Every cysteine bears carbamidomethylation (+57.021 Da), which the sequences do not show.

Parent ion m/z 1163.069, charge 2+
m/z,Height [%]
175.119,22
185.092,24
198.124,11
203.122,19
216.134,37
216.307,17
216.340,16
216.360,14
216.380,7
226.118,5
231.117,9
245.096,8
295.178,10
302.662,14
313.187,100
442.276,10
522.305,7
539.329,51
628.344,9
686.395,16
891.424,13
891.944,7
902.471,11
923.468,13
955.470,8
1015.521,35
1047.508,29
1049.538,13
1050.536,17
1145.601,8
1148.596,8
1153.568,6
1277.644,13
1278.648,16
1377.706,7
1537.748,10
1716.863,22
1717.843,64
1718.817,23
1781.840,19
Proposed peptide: MVPSKPM(ox)CVEVFSEFPPLGR via the M+2 peak
Confidence: 0.85
Matched intensity: 44% | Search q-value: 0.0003 | Observed mass: 2324.123 Da (M+2 peak) | Residues the ladder does not order: M1-V2, P3-V9, S13-E14, P17-G19
Peak labels: 175.119: y1, 442.276: y4, 539.329: y5, 686.395: y6, 902.471: y8, 1049.538: y9, 1148.596: y10, 1277.644: y11, 231.117: b2, 522.305: y5-17, 203.122: a2, 1153.568: prec-17^2+, 295.178: int PSK-18, 313.187: int PSK, 1050.536: y9 iso1, 1278.648: y11 iso1

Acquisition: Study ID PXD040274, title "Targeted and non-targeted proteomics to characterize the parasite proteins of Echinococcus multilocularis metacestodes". Organism: Echinococcus multilocularis. Conditions of this sample: material: metacestode vesicle tissue; method: nanoLC C18, Q Exactive, data-dependent label-free. The peptides result from digestion with trypsin. Peptides were fragmented with HCD.